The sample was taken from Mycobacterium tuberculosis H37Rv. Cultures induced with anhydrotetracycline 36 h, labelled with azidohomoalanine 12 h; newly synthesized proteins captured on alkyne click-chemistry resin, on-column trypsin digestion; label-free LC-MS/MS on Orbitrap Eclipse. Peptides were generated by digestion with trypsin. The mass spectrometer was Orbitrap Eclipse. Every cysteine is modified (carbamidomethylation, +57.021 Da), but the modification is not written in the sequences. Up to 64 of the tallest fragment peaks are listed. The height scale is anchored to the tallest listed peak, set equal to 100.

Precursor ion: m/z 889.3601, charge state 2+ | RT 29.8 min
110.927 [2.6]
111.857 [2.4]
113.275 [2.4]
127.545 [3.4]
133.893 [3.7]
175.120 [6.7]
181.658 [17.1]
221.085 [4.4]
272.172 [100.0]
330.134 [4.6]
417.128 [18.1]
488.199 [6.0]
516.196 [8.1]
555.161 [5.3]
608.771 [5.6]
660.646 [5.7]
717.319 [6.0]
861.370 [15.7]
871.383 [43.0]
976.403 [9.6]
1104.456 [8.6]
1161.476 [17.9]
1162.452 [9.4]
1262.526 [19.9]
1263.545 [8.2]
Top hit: ADDDVTGQDGSGDGTDPR
Assignment confidence: 99%
Mods: none; Precursor error: +1.2 ppm; Intensity explained: 65%; Bonds covered: 9 of 17; Residues the ladder does not order: A1-D4, G10-S11, G12-D16
Labelled peaks:
y1: 175.120
y2: 272.172
b4: 417.128
a5: 488.199
b5: 516.196
y7: 717.319
y9: 861.370
y10: 976.403
y11: 1104.456
y12: 1161.476
y13: 1262.526